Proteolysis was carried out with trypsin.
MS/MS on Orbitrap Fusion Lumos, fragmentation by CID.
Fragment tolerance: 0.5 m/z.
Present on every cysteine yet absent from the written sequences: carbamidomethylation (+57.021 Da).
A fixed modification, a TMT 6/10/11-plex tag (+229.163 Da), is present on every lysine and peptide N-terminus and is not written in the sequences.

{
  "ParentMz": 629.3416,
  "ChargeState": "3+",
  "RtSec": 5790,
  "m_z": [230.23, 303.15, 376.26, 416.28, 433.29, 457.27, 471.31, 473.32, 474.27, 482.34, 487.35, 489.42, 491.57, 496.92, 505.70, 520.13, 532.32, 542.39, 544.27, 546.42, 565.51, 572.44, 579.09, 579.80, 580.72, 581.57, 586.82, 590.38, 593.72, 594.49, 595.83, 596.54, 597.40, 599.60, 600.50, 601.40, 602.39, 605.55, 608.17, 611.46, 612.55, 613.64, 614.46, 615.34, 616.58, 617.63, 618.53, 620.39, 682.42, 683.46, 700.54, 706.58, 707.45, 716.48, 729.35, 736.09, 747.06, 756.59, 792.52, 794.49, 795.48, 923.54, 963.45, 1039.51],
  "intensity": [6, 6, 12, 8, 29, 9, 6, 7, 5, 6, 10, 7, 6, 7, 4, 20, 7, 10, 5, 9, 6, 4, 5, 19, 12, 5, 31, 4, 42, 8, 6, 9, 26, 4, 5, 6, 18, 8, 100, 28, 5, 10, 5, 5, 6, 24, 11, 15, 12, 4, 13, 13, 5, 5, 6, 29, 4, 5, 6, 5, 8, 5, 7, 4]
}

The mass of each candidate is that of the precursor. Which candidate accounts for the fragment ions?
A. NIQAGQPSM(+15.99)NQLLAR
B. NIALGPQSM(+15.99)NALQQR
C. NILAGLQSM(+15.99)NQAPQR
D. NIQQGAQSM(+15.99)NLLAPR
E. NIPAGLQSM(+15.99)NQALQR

Selected: E, NIPAGLQSM(+15.99)NQALQR. The b and y ions that match come to 5 for A, 11 for B, 6 for C, 3 for D and 13 for E.

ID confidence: 99%
Peak labels:
| m/z | ion |
|---|---|
| 303.15 | y2 |
| 416.28 | y3 |
| 457.27 | b2 |
| 482.34 | y8^2+ |
| 487.35 | y4 |
| 546.42 | y9^2+ |
| 579.80 | b9^2+ |
| 593.72 | y10-H2O^2+ |
| 597.40 | y5-H2O or a4 |
| 615.34 | y5 |
| 682.42 | b5 |
| 683.46 | b5 M+1 |
| 700.54 | b11^2+ |
| 706.58 | y13-H2O^2+ |
| 729.35 | y6 |
| 736.09 | b12^2+ |
| 792.52 | b13^2+ |
| 795.48 | b6 |
| 923.54 | b7 |
| 963.45 | y8 |